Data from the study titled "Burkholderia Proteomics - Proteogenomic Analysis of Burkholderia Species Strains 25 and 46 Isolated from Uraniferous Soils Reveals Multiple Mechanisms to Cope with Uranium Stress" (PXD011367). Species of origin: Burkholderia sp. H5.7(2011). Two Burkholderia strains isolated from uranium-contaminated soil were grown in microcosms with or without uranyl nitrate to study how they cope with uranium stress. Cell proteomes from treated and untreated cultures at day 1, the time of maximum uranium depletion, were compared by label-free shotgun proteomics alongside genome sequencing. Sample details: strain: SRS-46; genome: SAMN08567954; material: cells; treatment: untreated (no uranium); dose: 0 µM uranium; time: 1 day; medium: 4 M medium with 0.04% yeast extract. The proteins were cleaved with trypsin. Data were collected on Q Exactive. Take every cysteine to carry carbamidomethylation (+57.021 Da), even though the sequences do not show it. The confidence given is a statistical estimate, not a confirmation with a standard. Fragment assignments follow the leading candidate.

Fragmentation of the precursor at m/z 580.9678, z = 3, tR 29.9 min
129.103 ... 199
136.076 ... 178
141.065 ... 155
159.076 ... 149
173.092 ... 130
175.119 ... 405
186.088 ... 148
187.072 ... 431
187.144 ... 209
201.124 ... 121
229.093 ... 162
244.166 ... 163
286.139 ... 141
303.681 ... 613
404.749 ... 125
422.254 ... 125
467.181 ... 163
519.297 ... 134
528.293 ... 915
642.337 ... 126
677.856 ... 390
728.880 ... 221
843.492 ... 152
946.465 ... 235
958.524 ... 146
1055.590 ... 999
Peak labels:
175.119,y1
843.492,y7
422.254,y7^2
958.524,y8
1055.590,y9
528.293,y9^2
642.337,y11^2
677.856,y12^2
187.072,b2
286.139,b3
519.297,y9-H2O^2
159.076,a2
173.092,internal-TA
186.088,internal-AN
201.124,internal-VT
229.093,internal-NN
Putative IDs:
1) ADVTANNPDDQALLKR | confident, 99%
PTMs: none
Calculated monoisotopic mass: 1739.8802 Da
Mass error: +0.8 ppm
Matched intensity: 67%
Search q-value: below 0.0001
Stretches of unproven order: A1-D2, D10-K15